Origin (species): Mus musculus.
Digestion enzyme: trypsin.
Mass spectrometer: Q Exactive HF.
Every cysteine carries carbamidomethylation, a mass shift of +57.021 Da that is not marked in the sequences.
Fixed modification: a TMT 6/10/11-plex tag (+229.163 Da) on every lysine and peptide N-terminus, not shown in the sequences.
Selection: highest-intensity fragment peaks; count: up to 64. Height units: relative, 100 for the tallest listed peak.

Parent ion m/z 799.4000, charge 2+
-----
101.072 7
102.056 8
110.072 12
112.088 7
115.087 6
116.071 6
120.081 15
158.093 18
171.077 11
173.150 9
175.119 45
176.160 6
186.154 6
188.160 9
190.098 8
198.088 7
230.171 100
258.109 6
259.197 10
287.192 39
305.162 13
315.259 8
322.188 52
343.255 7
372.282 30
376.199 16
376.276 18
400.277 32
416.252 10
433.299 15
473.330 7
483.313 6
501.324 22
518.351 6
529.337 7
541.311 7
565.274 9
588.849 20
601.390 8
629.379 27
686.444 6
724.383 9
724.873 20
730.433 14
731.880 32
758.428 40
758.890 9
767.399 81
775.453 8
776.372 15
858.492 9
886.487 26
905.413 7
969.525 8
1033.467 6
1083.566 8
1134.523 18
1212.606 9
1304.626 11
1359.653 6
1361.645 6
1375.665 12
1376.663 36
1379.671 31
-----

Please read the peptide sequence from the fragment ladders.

The precursor's neutral mass is 1596.785 Da, given m/z 799.4000 and charge 2+.

Start at 19.018 (water plus a proton) and follow the y series from the C-terminus:
y1 175.119: +156.101 = R
y2 322.188: +147.069 = F
y4 565.274: +243.086 = a gap that may be D + Q, or E + N, or G + W (this step gives no order)
MH+ minus the last y ion: 1032.52 = an open gap

b ladder (N-terminus first), start = proton (1.007):
b1 287.192: +286.185 = G with the terminal +229.16
b2 400.277: +113.085 = L/I
b3 501.324: +101.047 = T
b4 629.379: +128.055 = Q
b5 758.428: +129.049 = E
b6 886.487: +128.059 = Q

From b 886.487, y 565.274 and the neutral mass: 147.04 = M(+15.99)

Result: GLTQEQM(+15.99)<243.086>FR, incomplete where a mass is shown. Read L as L or I.

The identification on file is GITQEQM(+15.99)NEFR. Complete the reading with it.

NE weighs 243.086, for the gap of 243.086.
Total: 1596.777 Da calculated, 1596.785 Da from the precursor.

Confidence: confident
Interpreted peaks: 175.119 y1, 322.188 y2, 565.274 y4, 287.192 b1, 400.277 b2, 501.324 b3, 629.379 b4, 758.428 b5, 886.487 b6, 158.093 y1-NH3, 305.162 y2-NH3, 776.372 y6-CH4SO, 905.413 y7-CH4SO, 1033.467 y8-CH4SO, 1134.523 y9-CH4SO, 483.313 b3-H2O, 969.525 b7-CH4SO, 1083.566 b8-CH4SO, 1212.606 b9-CH4SO, 259.197 a1, 372.282 a2, 473.330 a3, 601.390 a4, 730.433 a5, 858.492 a6, 767.399 parent-CH4SO(2+), 101.072 imm Q, 102.056 imm E, 112.088 imm R-NH3, 120.081 imm F, 230.171 cleaved tag